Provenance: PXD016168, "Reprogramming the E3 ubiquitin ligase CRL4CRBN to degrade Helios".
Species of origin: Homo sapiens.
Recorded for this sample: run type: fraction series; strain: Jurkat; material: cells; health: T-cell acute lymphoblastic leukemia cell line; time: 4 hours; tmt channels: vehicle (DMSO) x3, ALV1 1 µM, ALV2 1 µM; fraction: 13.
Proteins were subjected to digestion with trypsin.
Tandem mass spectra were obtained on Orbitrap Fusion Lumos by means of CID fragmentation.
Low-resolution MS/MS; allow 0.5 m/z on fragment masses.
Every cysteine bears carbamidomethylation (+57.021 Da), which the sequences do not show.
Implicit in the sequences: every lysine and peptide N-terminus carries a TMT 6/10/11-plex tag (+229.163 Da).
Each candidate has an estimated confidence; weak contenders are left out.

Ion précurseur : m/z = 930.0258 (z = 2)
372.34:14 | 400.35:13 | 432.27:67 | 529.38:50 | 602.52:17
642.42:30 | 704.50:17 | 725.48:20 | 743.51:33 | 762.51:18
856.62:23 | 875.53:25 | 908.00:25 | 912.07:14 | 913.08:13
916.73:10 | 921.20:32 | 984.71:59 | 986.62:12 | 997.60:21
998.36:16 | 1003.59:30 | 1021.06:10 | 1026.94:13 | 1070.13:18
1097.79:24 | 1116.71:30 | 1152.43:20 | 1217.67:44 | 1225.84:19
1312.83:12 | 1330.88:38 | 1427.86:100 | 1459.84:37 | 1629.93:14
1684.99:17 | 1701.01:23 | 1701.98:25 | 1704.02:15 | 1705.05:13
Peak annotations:
432.27  y4
762.51  y7
875.53  y8
1003.59  y9
1116.71  y10
1217.67  y11
1330.88  y12
1459.84  y13
400.35  b2
529.38  b3
642.42  b4
743.51  b5
856.62  b6
984.71  b7
1097.79  b8
1225.84  b9
1312.83  b10
1427.86  b11
1684.99  b14
986.62  y9-NH3
725.48  b5-H2O
372.34  a2
921.20  precursor-H2O++
Best candidate: GIELTLQIQSDTGVR
Probability: 99%
Molecular formula: C77[13C]4H140N21[15N]O27
Share of listed intensity explained: 72%
Protein: Serine hydroxymethyltransferase, cytosolic (SHMT1, P34896)
Position in protein: 428-442
Order not fixed by the main ion series: G1-I2, T12-V14